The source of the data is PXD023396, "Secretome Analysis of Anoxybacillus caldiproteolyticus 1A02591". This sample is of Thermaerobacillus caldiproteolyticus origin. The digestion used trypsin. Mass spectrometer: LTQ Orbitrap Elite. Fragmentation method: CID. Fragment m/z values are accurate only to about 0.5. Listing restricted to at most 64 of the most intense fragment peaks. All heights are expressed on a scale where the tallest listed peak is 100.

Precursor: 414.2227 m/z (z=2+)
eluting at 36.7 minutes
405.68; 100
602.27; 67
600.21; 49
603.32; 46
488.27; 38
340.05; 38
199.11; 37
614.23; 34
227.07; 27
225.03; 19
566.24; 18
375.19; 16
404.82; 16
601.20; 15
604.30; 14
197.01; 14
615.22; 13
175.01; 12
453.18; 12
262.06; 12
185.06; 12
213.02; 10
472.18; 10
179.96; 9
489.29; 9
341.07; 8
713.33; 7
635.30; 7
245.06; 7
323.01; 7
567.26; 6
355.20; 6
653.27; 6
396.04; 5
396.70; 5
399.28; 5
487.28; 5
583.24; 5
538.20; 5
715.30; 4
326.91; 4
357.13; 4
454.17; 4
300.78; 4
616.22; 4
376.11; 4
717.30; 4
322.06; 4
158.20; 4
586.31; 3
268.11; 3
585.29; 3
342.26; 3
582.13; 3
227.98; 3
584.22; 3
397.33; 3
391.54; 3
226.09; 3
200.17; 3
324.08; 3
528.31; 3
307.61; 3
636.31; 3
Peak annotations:
488.27  y4
340.05  b3
199.11  a2
227.07  b2
601.20  y5
175.01  y1
489.29  y4 iso1
635.30  b6-H2O
653.27  b6
583.24  y5-H2O
357.13  y3-NH3
454.17  b4
322.06  b3-H2O
582.13  b5
Possible peptides:
1. EPINQAR, probability 90%
Modified residues: none; Theoretical neutral mass: 826.4297 Da; Precursor mass error: +1.4 ppm; Explained intensity: 26%; Bond coverage: 5 of 6; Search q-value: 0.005; Organism: Thermaerobacillus caldiproteolyticus; Observed mass: 826.431 Da; Peptide ends: one end was not made by the enzyme